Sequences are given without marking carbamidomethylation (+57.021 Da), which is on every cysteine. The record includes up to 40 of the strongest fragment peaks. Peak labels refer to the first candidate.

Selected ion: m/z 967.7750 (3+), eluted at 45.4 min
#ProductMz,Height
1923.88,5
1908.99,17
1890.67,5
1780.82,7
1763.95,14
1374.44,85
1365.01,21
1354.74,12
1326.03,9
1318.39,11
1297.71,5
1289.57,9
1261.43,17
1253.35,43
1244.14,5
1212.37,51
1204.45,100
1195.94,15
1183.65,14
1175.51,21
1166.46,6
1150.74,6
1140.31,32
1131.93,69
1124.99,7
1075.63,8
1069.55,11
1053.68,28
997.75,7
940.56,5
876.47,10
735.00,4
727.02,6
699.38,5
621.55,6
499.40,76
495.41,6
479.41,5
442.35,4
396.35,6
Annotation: 442.35 is y4, 499.40 is y5, 1069.55 is y11, 699.38 is y14 2+, 735.00 is y15 2+, 876.47 is y18 2+, 940.56 is y20 2+, 997.75 is y21 2+, 1075.63 is y23 2+, 1131.93 is y24 2+, 1175.51 is y25 2+, 1204.45 is y26 2+, 1253.35 is y27 2+, 1289.57 is y28 2+, 1374.44 is y30 2+, 396.35 is b5, 495.41 is b6, 1150.74 is b14, 1365.01 is y30-H2O 2+
Likeliest peptide: GPP(+15.99)GAVGSP(+15.99)GVNGAPGEAGRDGNP(+15.99)GNDGPP(+15.99)GR (30%)
Precursor neutral mass: 2900.303 Da

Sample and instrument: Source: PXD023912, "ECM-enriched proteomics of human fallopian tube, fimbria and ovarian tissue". The sample was prepared from Homo sapiens. Conditions of this sample: material: ovary; clinical group: healthy; extract: ECM-enriched fraction. Protein digestion was performed with trypsin. Instrument of acquisition: Q Exactive. Fragment masses are of low resolution, good to about 0.5 m/z.